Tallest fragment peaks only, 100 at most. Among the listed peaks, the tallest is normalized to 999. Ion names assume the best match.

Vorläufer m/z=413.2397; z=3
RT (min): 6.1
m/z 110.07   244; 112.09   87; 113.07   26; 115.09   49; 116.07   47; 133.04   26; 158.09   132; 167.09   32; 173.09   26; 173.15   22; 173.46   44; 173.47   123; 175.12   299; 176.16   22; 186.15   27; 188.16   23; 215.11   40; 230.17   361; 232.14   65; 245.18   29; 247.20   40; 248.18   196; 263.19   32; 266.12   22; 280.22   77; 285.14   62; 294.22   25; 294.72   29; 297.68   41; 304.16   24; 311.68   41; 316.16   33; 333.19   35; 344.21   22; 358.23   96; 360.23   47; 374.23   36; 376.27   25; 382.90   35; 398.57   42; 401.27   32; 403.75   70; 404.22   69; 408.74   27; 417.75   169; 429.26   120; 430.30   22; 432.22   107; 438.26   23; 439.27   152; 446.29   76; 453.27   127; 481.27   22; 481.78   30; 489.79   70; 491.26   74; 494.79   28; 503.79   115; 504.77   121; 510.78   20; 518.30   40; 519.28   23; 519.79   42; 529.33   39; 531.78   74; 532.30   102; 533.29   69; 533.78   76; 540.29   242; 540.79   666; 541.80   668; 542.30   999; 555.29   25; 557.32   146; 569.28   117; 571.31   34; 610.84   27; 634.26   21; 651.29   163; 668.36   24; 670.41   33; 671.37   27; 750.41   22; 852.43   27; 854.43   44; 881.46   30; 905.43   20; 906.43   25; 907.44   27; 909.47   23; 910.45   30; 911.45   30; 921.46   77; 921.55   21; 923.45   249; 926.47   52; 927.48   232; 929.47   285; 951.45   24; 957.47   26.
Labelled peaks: {"y1": 175.12, "y2": 232.14, "y3": 333.19, "y4": 404.22, "y5": 491.26, "y6": 651.29, "b1++": 294.22, "b2++": 374.23, "b3++": 417.75, "b4++": 453.27, "b5++": 503.79, "b6++": 532.30, "y1-NH3": 158.09, "y2-NH3": 215.11, "y3-NH3": 316.16, "y6-NH3": 634.26, "b3-H2O++": 408.74, "b5-H2O++": 494.79, "Imm-R-NH3": 112.09, "Imm-C(cam)": 133.04, "whole tag": 230.17}
Putative IDs:
  [+229.1629]-K[+229.1629]C[+57.0215]SATGR [99%]
Modified residues: a TMT 6/10/11-plex tag on the N-terminus, a TMT 6/10/11-plex tag on K1 and carbamidomethylation on C2
Monoisotopic mass: 1236.7014 Da
Precursor mass error: -3.4 ppm
Bonds covered: 6 of 6
Source protein: 40S ribosomal protein S21-like protein (CTHT_0074200, G0SI21)
Measured neutral mass: 1236.697 Da
Order not fixed by the main ion series: none
Likely co-fragmented peptide: [+229.1629]-QAQIHQER, charge 3, m/z 413.56; its peaks: y2 304.16, b2 429.26, y3 432.22, b3 557.32, y4 569.28, b4 670.41, y7 881.46

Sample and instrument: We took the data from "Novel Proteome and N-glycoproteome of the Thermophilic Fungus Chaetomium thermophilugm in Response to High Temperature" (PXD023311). The sample was taken from Thermochaetoides thermophila. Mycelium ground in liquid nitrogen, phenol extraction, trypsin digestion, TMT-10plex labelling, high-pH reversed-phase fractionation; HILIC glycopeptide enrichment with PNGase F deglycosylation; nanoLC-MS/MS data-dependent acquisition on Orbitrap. Experimental condition: strain: CGMCC 3.17990; material: mycelium; medium: CCM medium; time: 3 days growth; temperature: 30, 50 and 55 °C mixed in one TMT set; fraction: 10. The proteins had been digested by trypsin. Mass spectrometer: Q Exactive Plus. Fragmentation method: HCD.